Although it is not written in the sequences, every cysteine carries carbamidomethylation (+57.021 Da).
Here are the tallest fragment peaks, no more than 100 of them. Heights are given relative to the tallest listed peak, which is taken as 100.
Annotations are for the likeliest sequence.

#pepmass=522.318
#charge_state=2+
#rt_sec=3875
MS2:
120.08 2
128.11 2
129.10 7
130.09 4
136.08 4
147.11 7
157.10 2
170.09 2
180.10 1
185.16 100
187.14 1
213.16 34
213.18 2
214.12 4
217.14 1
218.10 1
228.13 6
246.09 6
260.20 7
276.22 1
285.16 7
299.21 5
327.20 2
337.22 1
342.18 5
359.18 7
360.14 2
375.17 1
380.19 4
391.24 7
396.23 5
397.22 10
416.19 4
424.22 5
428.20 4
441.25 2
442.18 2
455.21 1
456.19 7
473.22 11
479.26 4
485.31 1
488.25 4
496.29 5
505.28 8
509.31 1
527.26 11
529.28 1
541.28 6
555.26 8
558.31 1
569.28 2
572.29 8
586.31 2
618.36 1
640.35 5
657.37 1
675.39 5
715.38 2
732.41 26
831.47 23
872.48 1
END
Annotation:
y1 +K: 147.11
y2 +I: 260.20
y3 +M: 391.24
y4 +N: 505.28
y5 +L: 618.36
y6 +G: 675.39
y7 +G: 732.41
y8 +V: 831.47
b2 +VI: 213.16
y1-H2O: 129.10
y1-NH3: 130.09
y4-NH3: 488.25
y7-NH3: 715.38
a2: 185.16
internal VG: 157.10
internal VGG: 214.12
internal NM-CO: 218.10
internal LN: 228.13
internal NM: 246.09
internal GLN: 285.16
internal IVGG: 327.20
internal GGLN: 342.18
internal LNM: 359.18
internal GLNM: 416.19
Rank 1: VIVGGLNMIK
Estimated confidence: 99%
Modified residues: none; Chemical formula: C47H86N12O12S; Calculated mass: 1042.6209 Da; Share of listed intensity explained: 68%; From protein: Large ribosomal subunit protein uL24 (rplX, Q73PM1); Protein positions: 37-46; Species: Treponema denticola; Precursor neutral mass: 1042.621 Da; Order taken from the database: V1-I2

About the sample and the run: The sample under study is from Treponema denticola ATCC 35405. Sample conditions: strain: ATCC 35405. Proteolysis was carried out with trypsin. The instrument used was Q Exactive.